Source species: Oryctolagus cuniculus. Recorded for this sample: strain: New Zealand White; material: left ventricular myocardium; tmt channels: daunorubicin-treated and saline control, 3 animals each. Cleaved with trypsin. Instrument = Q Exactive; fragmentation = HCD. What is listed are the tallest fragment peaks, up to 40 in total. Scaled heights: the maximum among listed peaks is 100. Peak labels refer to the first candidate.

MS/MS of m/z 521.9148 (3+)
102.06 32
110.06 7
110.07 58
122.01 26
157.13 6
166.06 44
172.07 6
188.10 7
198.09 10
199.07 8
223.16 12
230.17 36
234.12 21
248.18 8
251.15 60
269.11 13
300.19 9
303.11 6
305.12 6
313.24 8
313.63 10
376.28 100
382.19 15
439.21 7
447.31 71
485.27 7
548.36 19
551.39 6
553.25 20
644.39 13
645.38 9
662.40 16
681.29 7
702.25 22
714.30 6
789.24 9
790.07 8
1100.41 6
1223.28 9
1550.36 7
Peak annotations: {"376.28": "y1 +K[+229.1629]", "447.31": "y2 +A", "548.36": "y3 +T", "662.40": "y4 +N", "251.15": "b2 +IH", "382.19": "b3 +M", "439.21": "b4 +G", "553.25": "b5 +N", "702.25": "b6 +C[+45.9877]", "644.39": "y4-H2O", "645.38": "y4-NH3", "223.16": "a2", "172.07": "internal-GN", "269.11": "internal-HM", "303.11": "internal-MGN", "102.06": "imm. E", "110.07": "imm. H", "230.17": "cleaved tag"}
Suggested sequence: IHMGNC[+45.9877]AENTAK[+229.1629]
Est. probability: 0.99
Modifications: methylthio (MMTS) blocking on C6 and a TMT 6/10/11-plex tag on K12
Precursor mass error: +1.2 ppm
Backbone bonds with an ion: 9 of 11
Measured neutral mass: 1562.723 Da
Residues the ladder does not order: I1-H2, A7-E8